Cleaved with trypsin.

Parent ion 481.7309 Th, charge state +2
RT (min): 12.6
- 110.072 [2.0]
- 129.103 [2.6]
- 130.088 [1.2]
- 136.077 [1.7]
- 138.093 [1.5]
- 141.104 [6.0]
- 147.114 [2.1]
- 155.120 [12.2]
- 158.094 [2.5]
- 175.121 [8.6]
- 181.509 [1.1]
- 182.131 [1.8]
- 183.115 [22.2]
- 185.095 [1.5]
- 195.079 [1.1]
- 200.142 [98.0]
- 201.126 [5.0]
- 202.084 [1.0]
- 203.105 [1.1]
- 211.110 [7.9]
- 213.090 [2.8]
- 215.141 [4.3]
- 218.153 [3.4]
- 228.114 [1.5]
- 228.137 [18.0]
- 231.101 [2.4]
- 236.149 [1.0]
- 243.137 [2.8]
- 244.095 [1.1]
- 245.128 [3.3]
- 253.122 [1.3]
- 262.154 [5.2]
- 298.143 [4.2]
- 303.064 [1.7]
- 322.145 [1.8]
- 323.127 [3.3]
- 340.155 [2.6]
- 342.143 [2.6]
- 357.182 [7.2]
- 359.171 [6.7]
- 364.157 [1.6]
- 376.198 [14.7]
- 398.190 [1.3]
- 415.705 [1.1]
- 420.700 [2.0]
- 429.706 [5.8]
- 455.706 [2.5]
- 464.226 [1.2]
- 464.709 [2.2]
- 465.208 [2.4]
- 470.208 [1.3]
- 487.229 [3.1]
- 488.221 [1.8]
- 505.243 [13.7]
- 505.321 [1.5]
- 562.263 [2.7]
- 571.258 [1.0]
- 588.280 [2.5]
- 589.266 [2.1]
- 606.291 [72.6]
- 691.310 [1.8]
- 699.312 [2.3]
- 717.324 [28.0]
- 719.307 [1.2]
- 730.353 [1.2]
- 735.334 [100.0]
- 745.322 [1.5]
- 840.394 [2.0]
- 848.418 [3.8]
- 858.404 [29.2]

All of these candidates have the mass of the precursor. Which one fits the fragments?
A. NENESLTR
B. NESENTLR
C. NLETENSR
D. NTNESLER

Choose C, NLETENSR. Count the b and y ions that match: 3 for A, 3 for B, 10 for C and 2 for D.

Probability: 99%
Fragment matches: 175.121 y1+ +R; 262.154 y2+ +S; 376.198 y3+ +N; 505.243 y4+ +E; 253.122 y4++; 606.291 y5+ +T; 735.334 y6+ +E; 848.418 y7+ +L; 228.137 b2+ +NL; 357.182 b3+ +E; 158.094 y1-NH3+; 245.128 y2-NH3+; 359.171 y3-NH3+; 487.229 y4-H2O+; 488.221 y4-NH3+; 588.280 y5-H2O+; 589.266 y5-NH3+; 717.324 y6-H2O+; 415.705 y7-H2O++; 211.110 b2-NH3+; 340.155 b3-NH3+; 200.142 a2+; 202.084 internal NS; 203.105 internal ET-CO; 213.090 internal ET-H2O; 215.141 internal LE-CO; 231.101 internal ET; 243.137 internal LE; 244.095 internal EN